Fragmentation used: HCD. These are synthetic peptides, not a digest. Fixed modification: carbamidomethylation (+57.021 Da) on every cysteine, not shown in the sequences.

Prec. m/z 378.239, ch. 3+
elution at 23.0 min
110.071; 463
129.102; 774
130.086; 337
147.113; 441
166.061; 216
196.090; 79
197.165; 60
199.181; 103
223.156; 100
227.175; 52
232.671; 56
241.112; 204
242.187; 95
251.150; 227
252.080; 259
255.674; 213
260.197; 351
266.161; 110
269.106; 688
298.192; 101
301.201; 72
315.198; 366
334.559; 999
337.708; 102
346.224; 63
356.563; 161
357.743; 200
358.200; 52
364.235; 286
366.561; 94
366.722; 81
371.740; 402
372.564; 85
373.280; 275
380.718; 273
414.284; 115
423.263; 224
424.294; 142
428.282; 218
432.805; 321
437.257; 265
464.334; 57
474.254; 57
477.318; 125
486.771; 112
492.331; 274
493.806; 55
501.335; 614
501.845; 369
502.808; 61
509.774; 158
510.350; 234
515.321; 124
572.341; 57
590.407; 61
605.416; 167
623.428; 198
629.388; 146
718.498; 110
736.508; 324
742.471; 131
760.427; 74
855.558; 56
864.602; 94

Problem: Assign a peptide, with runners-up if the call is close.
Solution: MHKLLHILK, probability 0.99

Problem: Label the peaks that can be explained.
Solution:
- y1, 147.113
- y2, 260.197
- y3, 373.280
- y4++, 255.674
- y5, 623.428
- y6, 736.508
- y7, 864.602
- y7++, 432.805
- y8++, 501.335
- y8+++, 334.559
- b2, 269.106
- b6, 760.427
- b6++, 380.718
- b7++, 437.257
- b8++, 493.806
- y1-H2O, 129.102
- y1-NH3, 130.086
- y2-H2O, 242.187
- y4-H2O, 492.331
- y7-NH3++, 424.294
- a2, 241.112
- p-NH3+++, 372.564
- int(LL-CO), 199.181
- int(LH-CO), 223.156
- int(LL), 227.175
- int(LH), 251.150
- int(HK), 266.161
- int(LLH), 364.235
- int(LLHI), 477.318
- imm(H), 110.071